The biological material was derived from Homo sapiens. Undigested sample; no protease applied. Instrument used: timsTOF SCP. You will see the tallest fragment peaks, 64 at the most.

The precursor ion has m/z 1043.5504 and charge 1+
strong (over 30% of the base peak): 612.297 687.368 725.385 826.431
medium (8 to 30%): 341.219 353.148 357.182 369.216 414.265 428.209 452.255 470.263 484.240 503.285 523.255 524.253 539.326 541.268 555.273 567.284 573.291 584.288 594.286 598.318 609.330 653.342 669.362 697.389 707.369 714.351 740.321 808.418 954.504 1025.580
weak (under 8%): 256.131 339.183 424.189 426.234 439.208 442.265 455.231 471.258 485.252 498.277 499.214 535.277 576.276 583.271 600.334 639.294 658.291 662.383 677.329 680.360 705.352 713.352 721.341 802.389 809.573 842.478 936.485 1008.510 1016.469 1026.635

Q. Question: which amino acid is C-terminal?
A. It is alanine (A).

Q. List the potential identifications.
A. GLADPSALTQA
Match confidence: near certain
Next best: n/a

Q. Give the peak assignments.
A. 256.131 internal PSA, 357.182 b4, 369.216 internal PSAL, 470.263 internal PSALT, 471.258 internal PSALT M+1, 503.285 y5, 523.255 b6-H2O, 541.268 b6, 573.291 y6-NH3, 594.286 b7-H2O, 598.318 internal PSALTQ, 612.297 b7, 669.362 y7-H2O, 687.368 y7, 697.389 a8, 707.369 b8-H2O, 725.385 b8, 802.389 y8, 808.418 b9-H2O, 826.431 b9, 936.485 b10-H2O, 954.504 b10